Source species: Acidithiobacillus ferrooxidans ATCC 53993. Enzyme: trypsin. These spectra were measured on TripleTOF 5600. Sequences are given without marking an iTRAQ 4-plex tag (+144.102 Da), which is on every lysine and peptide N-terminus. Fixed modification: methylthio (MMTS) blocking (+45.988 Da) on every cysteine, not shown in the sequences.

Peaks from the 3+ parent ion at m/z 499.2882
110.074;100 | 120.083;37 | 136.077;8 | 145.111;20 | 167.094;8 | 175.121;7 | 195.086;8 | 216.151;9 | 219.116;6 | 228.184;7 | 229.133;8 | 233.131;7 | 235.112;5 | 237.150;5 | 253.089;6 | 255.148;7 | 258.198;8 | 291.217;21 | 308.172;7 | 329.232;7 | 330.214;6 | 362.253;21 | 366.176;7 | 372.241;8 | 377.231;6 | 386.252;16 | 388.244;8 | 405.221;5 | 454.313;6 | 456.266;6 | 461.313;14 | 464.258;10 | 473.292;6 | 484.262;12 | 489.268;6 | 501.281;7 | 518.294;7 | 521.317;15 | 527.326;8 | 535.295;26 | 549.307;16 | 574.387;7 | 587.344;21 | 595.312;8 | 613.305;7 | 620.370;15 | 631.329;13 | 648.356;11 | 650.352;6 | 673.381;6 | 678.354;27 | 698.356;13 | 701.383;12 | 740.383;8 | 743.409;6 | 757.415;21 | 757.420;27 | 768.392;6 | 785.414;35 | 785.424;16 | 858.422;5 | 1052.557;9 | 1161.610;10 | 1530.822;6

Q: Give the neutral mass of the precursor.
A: The neutral mass is 1494.843 Da, from (m/z − 1.00728) × 3.

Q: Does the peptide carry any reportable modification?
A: Negative.

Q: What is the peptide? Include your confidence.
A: ALGYEPFLVAK
Chance of being right: 99%
Next best: nothing close

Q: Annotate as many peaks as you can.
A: 120.08 imm. F, 136.08 imm. Y, 145.11 intact tag, 291.22 y1, 329.23 b2, 362.25 y2, 386.25 b3, 461.31 y3, 521.32 a4, 549.31 b4, 678.35 b5, 757.42 b6-H2O

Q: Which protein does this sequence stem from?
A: Pyruvate kinase (pyk, B7JBQ7), residues 209 to 219.

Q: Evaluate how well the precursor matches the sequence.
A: Calculated m/z 499.2969 implies an error of -17.5 ppm.

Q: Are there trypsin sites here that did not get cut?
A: Zero.

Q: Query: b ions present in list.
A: b2, b3, b4 and b5.